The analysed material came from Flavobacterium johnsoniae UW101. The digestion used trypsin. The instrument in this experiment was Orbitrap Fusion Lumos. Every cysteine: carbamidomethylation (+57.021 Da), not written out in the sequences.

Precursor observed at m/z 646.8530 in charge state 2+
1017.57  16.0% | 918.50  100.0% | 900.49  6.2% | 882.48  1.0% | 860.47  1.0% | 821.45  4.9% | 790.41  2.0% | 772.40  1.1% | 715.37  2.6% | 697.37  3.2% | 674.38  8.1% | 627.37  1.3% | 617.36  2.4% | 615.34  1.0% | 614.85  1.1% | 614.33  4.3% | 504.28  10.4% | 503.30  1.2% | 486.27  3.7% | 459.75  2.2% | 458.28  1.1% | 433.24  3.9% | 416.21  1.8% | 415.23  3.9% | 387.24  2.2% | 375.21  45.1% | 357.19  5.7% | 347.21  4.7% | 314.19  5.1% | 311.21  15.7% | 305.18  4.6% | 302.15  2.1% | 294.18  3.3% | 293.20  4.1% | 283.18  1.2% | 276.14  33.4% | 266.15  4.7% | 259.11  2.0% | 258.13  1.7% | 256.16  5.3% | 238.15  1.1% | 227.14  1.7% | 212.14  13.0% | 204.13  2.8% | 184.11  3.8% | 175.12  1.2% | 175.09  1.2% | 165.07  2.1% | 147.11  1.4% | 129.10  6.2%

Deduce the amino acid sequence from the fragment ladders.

The precursor m/z of 646.8530 at charge 2+ translates to a neutral mass of 1291.691 Da.

y ladder, read from the C-terminal end, beginning with water plus a proton (19.018):
y1 147.11: +128.09 = K
y2 204.13: +57.02 = G
y3 305.18: +101.05 = T
y4 433.24: +128.06 = Q
y5 504.28: +71.04 = A
y6 617.36: +113.08 = L/I
y7 674.38: +57.02 = G
y8 821.45: +147.07 = F
y9 918.50: +97.05 = P
y10 1017.57: +99.07 = V
What remains between the final y ion and the whole peptide (MH+)? 275.13 = perhaps F + Q, or K + M(+15.99) (order unknown)

b ions read from the N-terminal end; the starting point is a proton (1.007):
b2 276.14: +275.13 = perhaps F + Q, or K + M(+15.99) (order unknown)
b3 375.21: +99.07 = V
b? 860.47: +485.26 = an open gap

That gives (275.13 Da)VPFGLAQTGK; these steps do not settle the rest. L is written for L/I.

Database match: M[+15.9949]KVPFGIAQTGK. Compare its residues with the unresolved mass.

M[+15.9949]K weighs 275.130, for the gap of 275.13.
The peptide's calculated mass is 1291.696 Da.

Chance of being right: 99%
Fragment annotation: 129.10 is y1-18, 147.11 is y1, 204.13 is y2, 212.14 is b2-64, 258.13 is b2-18, 259.11 is b2-17, 276.14 is b2, 302.15 is int(PFG), 305.18 is y3, 311.21 is b3-64, 347.21 is a3, 357.19 is b3-18, 375.21 is b3, 415.23 is y4-18, 416.21 is y4-17, 433.24 is y4, 459.75 is y9^2, 486.27 is y5-18, 504.28 is y5, 614.33 is int(PFGIAQ), 614.85 is p-64^2, 617.36 is y6, 674.38 is y7, 772.40 is b7-17, 821.45 is y8, 860.47 is b8, 900.49 is y9-18, 918.50 is y9, 1017.57 is y10